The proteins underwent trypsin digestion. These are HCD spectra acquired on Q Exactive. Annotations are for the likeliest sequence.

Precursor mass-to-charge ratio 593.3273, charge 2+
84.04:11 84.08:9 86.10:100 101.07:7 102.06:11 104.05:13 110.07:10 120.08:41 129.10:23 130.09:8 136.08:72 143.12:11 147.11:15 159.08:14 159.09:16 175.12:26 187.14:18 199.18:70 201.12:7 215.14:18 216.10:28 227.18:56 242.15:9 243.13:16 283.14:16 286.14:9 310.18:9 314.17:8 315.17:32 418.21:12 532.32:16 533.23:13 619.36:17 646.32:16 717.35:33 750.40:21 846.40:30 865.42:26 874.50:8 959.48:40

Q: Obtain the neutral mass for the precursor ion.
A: Evaluating 2 × (m/z − 1.00728) gives 1184.640 Da.

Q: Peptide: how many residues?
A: A total of 10 residues.

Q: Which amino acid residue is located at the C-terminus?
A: Arginine [R].

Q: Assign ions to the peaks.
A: 84.04 (imm E-18) | 86.10 (imm L/I) | 101.07 (imm Q) | 102.06 (imm E) | 175.12 (y1) | 199.18 (a2) | 215.14 (internal LE-28) | 227.18 (b2) | 243.13 (internal LE) | 314.17 (internal LEA) | 418.21 (y3) | 533.23 (y4) | 646.32 (y5) | 717.35 (y6) | 846.40 (y7) | 959.48 (y8)

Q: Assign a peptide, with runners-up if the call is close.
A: LLLEAIDQDR
ID confidence: 99%
Other candidates: n/a

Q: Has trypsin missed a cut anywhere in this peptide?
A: There are none.

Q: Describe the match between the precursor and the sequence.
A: The calculated m/z equals 593.3273; accordingly, the error equals 0.0 ppm.